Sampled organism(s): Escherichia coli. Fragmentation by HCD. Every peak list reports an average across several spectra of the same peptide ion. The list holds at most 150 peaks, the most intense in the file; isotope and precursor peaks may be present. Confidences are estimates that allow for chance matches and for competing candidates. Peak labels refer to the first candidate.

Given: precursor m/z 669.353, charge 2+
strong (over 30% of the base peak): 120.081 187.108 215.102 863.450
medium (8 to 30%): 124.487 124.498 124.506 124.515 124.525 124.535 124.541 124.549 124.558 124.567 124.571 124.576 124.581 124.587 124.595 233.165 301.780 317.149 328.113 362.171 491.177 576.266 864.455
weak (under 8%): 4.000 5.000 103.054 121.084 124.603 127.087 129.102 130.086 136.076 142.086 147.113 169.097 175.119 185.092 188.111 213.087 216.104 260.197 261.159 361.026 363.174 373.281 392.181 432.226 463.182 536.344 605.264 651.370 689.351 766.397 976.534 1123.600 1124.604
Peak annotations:
- imm F, 120.081
- imm F isotope, 121.084
- y1-H2O+, 129.102
- y1-NH3+, 130.086
- imm Y, 136.076
- y1+, 147.113
- PD-CO internal, 185.092
- a2+, 187.108
- a2+ isotope, 188.111
- PD internal, 213.087
- b2+, 215.102
- b2+ isotope, 216.104
- FL-CO internal, 233.165
- y2+, 260.197
- FL internal, 261.159
- PDD internal, 328.113
- b3+, 362.171
- b3+ isotope, 363.174
- y3+, 373.281
- DYL internal, 392.181
- y7++, 432.226
- PDDY internal, 491.177
- y4+, 536.344
- y5+, 651.370
- y6+, 766.397
- y7+, 863.450
- y7+ isotope, 864.455
- y8+, 976.534
- y9+, 1123.600
- y9+ isotope, 1124.604
Match: DVFLPDDYLIK
ID confidence: 99%
Other candidates: -
PTMs: none | Molecular formula: C64H96N12O19 | Calculated mass: 1336.6915 Da | Share of listed intensity explained: 60% | Cleavages seen: 9 of 10